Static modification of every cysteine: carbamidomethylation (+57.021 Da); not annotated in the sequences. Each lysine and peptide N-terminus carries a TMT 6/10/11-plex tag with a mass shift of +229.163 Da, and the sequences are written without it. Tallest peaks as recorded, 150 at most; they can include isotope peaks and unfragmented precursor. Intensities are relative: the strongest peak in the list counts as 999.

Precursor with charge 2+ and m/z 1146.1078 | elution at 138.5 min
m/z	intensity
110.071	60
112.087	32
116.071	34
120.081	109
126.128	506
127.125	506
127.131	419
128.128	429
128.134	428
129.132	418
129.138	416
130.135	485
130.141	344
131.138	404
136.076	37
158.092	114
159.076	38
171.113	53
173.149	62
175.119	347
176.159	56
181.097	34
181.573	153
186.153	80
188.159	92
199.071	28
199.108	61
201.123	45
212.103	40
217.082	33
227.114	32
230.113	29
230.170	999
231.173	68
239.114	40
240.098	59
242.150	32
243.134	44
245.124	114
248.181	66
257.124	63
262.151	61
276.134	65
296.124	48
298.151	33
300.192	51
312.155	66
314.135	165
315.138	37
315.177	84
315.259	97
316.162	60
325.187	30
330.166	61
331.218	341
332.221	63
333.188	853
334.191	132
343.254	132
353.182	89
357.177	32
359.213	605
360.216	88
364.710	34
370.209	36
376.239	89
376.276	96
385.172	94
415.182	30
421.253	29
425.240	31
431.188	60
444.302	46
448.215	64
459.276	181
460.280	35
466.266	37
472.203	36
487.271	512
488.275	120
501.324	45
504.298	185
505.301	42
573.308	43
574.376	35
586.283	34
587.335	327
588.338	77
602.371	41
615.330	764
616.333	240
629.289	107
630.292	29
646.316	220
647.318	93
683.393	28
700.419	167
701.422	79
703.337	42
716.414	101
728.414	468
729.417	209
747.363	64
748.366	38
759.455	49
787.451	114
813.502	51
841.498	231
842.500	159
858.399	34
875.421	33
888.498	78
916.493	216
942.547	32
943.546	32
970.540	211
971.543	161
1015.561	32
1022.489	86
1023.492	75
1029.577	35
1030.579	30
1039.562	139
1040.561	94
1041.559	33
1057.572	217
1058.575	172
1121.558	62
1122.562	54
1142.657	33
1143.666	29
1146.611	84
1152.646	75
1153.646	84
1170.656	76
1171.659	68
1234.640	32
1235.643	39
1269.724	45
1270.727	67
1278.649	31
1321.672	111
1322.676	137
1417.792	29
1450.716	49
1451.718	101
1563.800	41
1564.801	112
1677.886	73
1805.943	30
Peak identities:
- y1, 175.119
- y2, 262.151
- y3, 333.188
- y4, 448.215
- y6, 646.316
- y7, 747.363
- y8, 875.421
- y9, 1022.489
- y10, 1121.558
- y11, 1234.640
- y12, 1321.672
- y13, 1450.716
- y14, 1563.800
- b1, 359.213
- b2, 487.271
- b3, 615.330
- b4, 728.414
- b5, 841.498
- b6, 970.540
- b7, 1057.572
- b8, 1170.656
- b9, 1269.724
- y1-NH3, 158.092
- y2-NH3, 245.124
- y3-H2O, 315.177
- y3-NH3, 316.162
- y4-NH3, 431.188
- y6-NH3, 629.289
- y8-NH3, 858.399
- b7-H2O, 1039.562
- b8-H2O, 1152.646
- a1, 331.218
- a2, 459.276
- a3, 587.335
- a4, 700.419
- a5, 813.502
- a6, 942.547
- a7, 1029.577
- a8, 1142.657
- internal AS, 159.076
- internal TP-CO, 171.113
- internal TP-H2O, 181.097
- internal ES-H2O, 199.071
- internal TP, 199.108
- internal SL, 201.123
- internal QT-H2O, 212.103
- internal ES, 217.082
- internal QT, 230.113
- internal QL, 242.150
- internal LE, 243.134
- internal QQ, 257.124
- internal FQ, 276.134
- internal PTD-H2O, 296.124
- internal SLV, 300.192
- internal LES-H2O, 312.155
- internal PTD, 314.135
- internal LES, 330.166
- internal QQL, 370.209
- internal PTDA, 385.172
- internal TPTD, 415.182
- internal PTDAS, 472.203
- imm. R-NH3, 112.087
- imm. F, 120.081
- cleaved tag, 230.170
- reporter ion, 126.128
- reporter ion, 127.125
- reporter ion, 127.131
- reporter ion, 128.128
- reporter ion, 128.134
- reporter ion, 129.132
- reporter ion, 129.138
- reporter ion, 130.135
- reporter ion, 130.141
- reporter ion, 131.138
- cleaved tag+i, 231.173
- internal PTD+i, 315.138
- a1+i, 332.221
- y3+i, 334.191
- b1+i, 360.216
- a2+i, 460.280
- b2+i, 488.275
- a3+i, 588.338
- b3+i, 616.333
- y6-NH3+i, 630.292
- y6+i, 647.318
- a4+i, 701.422
- b4+i, 729.417
- y7+i, 748.366
- b5+i, 842.500
- a6+i, 943.546
- b6+i, 971.543
- y9+i, 1023.492
- a7+i, 1030.579
- b7-H2O+i, 1040.561
- b7-H2O+2i, 1041.559
- b7+i, 1058.575
- y10+i, 1122.562
- a8+i, 1143.666
- b8-H2O+i, 1153.646
- b8+i, 1171.659
- y11+i, 1235.643
- b9+i, 1270.727
- y12+i, 1322.676
Best candidate: EQQLLESLVFQTPTDASR
Assignment confidence: confident, 99%
Modifications: only the fixed ones
Chemical formula: C97[13C]4H164N25[15N]O34
Calculated monoisotopic mass: 2290.2008 Da
Error: +0.1 ppm
Bonds covered: 16 of 17
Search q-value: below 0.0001
Protein: Serine/threonine-protein kinase B-raf (Braf, P28028)
Protein positions: 113-130
Protein's organism: Mus musculus
Neutral mass: 2290.201 Da
Residues whose order the peaks leave open: P13-T14

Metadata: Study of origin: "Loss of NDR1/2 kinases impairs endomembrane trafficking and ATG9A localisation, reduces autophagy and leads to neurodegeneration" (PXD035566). The sample under study is from Mus musculus. The study asks how loss of the kinases NDR1 and NDR2 in neurons affects brain proteostasis, endocytosis and autophagy. Hippocampi from five neuron-specific Ndr1/2 double knockout mice and five control littermates at postnatal day 20 were TMT 10-plex labelled and analysed for total proteome and phosphoproteome. Only two runs are deposited: one high-pH fraction of the total proteome acquired with two fragmentation methods. Digested with trypsin. Mass spectrometer: Orbitrap Eclipse. Fragmentation method: HCD.